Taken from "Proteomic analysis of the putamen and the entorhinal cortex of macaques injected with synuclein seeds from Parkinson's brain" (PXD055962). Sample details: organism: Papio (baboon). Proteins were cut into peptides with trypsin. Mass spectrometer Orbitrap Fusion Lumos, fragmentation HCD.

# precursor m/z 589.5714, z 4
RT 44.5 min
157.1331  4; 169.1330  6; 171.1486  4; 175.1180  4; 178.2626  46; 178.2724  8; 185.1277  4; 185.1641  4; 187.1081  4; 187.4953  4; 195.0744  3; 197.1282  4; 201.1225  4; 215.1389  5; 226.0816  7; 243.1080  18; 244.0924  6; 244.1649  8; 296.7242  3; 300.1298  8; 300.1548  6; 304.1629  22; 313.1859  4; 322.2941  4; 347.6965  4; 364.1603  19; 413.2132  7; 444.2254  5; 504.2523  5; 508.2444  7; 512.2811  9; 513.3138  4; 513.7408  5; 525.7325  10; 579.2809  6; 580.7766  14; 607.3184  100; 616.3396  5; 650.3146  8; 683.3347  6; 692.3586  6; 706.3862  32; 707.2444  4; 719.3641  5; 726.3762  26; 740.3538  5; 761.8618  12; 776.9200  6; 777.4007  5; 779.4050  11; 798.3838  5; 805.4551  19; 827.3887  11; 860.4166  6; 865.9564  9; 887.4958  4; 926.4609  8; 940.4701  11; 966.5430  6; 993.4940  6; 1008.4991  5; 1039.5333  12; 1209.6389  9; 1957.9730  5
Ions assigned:
244.1649 y2 +PK
607.3184 y5 +PEH
304.1629 y5²⁺
706.3862 y6 +V
805.4551 y7 +V
865.9564 y16²⁺
243.1080 b2 +NQ
300.1298 b3 +G
413.2132 b4 +L
512.2811 b5 +V
726.3762 b14²⁺
887.4958 y8-NH3
226.0816 b2-NH3
169.1330 internal PV-CO
197.1282 internal PV
201.1225 internal IS
244.0924 internal DQ
364.1603 internal PEH
683.3347 internal PVKDQD
Possible sequences:
1. NQGLVISGPVKDQDVVVPEHPK [90%]
Error: -1.2 ppm | Matched intensity: 50% | Protein: Microtubule associated protein 6 (MAP6, A0A8I5NZJ8) | Precursor neutral mass: 2354.256 Da